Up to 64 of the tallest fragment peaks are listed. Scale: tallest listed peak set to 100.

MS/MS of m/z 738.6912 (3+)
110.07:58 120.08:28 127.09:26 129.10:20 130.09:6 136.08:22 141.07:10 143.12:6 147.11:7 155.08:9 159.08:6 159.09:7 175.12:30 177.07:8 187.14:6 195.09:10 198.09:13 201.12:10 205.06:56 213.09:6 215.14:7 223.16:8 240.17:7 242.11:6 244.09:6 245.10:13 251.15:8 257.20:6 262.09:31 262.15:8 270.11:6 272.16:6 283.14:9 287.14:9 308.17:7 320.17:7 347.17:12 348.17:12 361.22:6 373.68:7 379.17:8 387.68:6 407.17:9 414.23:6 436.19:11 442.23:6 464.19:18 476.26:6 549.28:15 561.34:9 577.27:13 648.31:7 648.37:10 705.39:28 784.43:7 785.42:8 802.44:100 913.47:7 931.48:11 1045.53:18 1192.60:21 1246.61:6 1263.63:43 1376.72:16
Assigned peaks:
* 110.07 = imm(H)
* 120.08 = imm(F)
* 127.09 = int GP-CO
* 141.07 = b2-CH4SO
* 155.08 = int GP
* 175.12 = y1
* 177.07 = a2
* 195.09 = int GH
* 198.09 = b3-CH4SO
* 201.12 = int SL
* 205.06 = b2
* 213.09 = int PD
* 223.16 = int HI-CO
* 242.11 = int PGS
* 244.09 = int NE
* 251.15 = int HI
* 262.09 = b3
* 262.15 = y2
* 270.11 = int GPD
* 308.17 = int GHI
* 361.22 = y3
* 407.17 = int PDGH
* 442.23 = int PGSSL
* 561.34 = y5
* 648.37 = y6
* 705.39 = y7
* 784.43 = y8-H2O
* 785.42 = y8-NH3
* 802.44 = y8
* 913.47 = y9-H2O
* 931.48 = y9
* 1045.53 = y10
* 1192.60 = y11
* 1246.61 = y12-NH3
* 1263.63 = y12
* 1376.72 = y13
Call: M[Oxidation]GGIGPDGHIAFNEPGSSLVSR
ID confidence: very strong, 99%
Next best: nothing close
Matched intensity: 71%
Species: Scylla paramamosain
Residues whose order the peaks leave open: M1-G2, I4-H9, S18-L19

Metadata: Organism of origin: Scylla paramamosain. The protein sample was treated with trypsin for digestion. MS2 spectra: HCD, acquired on Orbitrap Fusion Lumos.